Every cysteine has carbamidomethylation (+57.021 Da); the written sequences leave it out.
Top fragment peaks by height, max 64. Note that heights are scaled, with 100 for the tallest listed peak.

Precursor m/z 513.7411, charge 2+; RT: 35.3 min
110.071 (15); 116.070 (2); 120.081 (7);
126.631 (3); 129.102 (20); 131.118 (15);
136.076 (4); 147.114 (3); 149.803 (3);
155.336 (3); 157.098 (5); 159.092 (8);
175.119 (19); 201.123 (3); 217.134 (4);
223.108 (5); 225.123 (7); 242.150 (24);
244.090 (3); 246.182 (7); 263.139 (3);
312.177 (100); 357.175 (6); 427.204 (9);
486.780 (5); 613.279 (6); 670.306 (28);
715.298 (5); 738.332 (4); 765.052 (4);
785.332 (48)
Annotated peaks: 175.119: y1, 312.177: y2, 427.204: y3, 613.279: y4, 670.306: y5, 785.332: y6, 242.150: b2, 357.175: b3, 715.298: b6, 225.123: b2-NH3, 244.090: int. QD, 110.071: immonium H, 159.092: immonium W
Leading candidate: LQDGWDHR
P(correct): 99%
Molecular formula: C44H63N15O14; Calculated mass: 1025.4679 Da; Precursor error: -0.2 ppm; Intensity explained: 73%; Bond coverage: 6 of 7; Protein match: Lysozyme g-like protein 2 (LYG2, Q86SG7); Order taken from the database: L1-Q2

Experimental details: Source species: Homo sapiens. Precursors were fragmented using HCD.